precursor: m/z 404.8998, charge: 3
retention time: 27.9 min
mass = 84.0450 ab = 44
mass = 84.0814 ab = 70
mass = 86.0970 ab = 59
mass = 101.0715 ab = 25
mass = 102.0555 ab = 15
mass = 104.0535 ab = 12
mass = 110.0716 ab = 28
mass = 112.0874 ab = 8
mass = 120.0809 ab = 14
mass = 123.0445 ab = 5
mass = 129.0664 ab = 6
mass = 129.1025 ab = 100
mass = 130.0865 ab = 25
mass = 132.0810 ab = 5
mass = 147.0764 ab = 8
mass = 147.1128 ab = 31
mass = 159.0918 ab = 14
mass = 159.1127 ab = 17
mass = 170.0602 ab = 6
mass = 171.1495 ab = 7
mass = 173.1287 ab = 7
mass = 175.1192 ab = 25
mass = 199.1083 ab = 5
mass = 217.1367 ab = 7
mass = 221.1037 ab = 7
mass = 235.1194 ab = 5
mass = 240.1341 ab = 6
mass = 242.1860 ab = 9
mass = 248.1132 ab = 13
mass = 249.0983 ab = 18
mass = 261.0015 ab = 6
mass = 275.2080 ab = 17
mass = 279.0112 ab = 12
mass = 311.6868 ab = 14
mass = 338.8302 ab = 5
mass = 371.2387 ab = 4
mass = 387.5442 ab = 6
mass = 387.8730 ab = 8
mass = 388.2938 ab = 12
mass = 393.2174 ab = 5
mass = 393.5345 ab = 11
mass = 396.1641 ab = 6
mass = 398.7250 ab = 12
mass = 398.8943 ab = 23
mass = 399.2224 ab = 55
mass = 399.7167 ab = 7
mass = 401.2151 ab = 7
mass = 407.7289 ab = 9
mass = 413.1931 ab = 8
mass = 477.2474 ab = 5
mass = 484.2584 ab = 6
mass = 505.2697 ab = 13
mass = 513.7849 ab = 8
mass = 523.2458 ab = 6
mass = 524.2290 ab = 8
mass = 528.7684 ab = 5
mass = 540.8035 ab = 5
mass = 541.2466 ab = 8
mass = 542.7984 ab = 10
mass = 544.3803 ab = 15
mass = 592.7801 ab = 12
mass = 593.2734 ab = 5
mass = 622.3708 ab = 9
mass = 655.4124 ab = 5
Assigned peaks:
m/z 147.11: y1 +K
m/z 275.21: y2 +K
m/z 388.29: y3 +I
m/z 544.38: y5 +GV
m/z 413.19: b3 +QHF
m/z 541.25: b4 +Q
m/z 129.10: y1-H2O
m/z 130.09: y1-NH3
m/z 655.41: y6-NH3
m/z 248.11: b2-H2O
m/z 249.10: b2-NH3
m/z 396.16: b3-NH3
m/z 523.25: b4-H2O
m/z 524.23: b4-NH3
m/z 101.07: a1
m/z 398.89: prec-H2O^3
m/z 399.22: prec-NH3^3
m/z 84.05: Imm-Q-NH3
m/z 84.08: Imm-K-NH3
m/z 86.10: Imm-L/I
m/z 110.07: Imm-H
m/z 120.08: Imm-F
Peptide call: QHFQQGVIKK
Confidence: confident
Modified residues: none
Elemental formula: C55H89N17O14
Explained intensity: 62%
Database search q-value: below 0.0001
Protein match: Activating signal cointegrator 1 complex subunit 3 (ASCC3, Q8N3C0)
Position in protein: 519-528
Species: Homo sapiens
Measured neutral mass: 1211.678 Da

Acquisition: Organisms in this study: Homo sapiens and Mus musculus. The protease used was trypsin. Acquisition instrument: Q Exactive.